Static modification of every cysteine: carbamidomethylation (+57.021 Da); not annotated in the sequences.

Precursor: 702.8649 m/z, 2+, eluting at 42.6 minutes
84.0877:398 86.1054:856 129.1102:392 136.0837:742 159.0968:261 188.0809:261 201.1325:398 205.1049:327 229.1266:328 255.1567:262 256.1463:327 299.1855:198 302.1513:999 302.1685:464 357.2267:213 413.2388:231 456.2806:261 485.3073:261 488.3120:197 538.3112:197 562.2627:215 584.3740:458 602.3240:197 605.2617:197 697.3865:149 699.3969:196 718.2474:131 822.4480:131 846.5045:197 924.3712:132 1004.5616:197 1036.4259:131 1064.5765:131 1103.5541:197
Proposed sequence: KGVSLVDFWAPW
Probability: 0.99
Modified residues: none
Monoisotopic mass: 1403.7238 Da
Precursor error: -6.1 ppm
Explained intensity: 26%
Bond coverage: 6 of 11
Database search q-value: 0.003
Protein match: Thioredoxin (trxA, A0A293UZF4)
Cleavage: one end was not made by the enzyme
Residues the ladder does not order: K1-L5, W9-A10
Annotated peaks:
84.0877 398 ?
86.1054 856 ?
129.1102 392 ?
136.0837 742 ?
159.0968 261 ?
188.0809 261 ?
201.1325 398 ?
205.1049 327 y1+
229.1266 328 ?
255.1567 262 ?
256.1463 327 ?
299.1855 198 ?
302.1513 999 y2+
302.1685 464 ?
357.2267 213 ?
413.2388 231 ?
456.2806 261 ?
485.3073 261 b5+
488.3120 197 ?
538.3112 197 ?
562.2627 215 ?
584.3740 458 b6+
602.3240 197 ?
605.2617 197 ?
697.3865 149 ?
699.3969 196 b7+
718.2474 131 ?
822.4480 131 ?
846.5045 197 b8+
924.3712 132 ?
1004.5616 197 ?
1036.4259 131 ?
1064.5765 131 ?
1103.5541 197 b10+

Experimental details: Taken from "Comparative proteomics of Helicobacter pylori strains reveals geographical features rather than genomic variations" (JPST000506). Conditions of this sample: organism: Helicobacter pylori. Proteolysis was carried out with trypsin.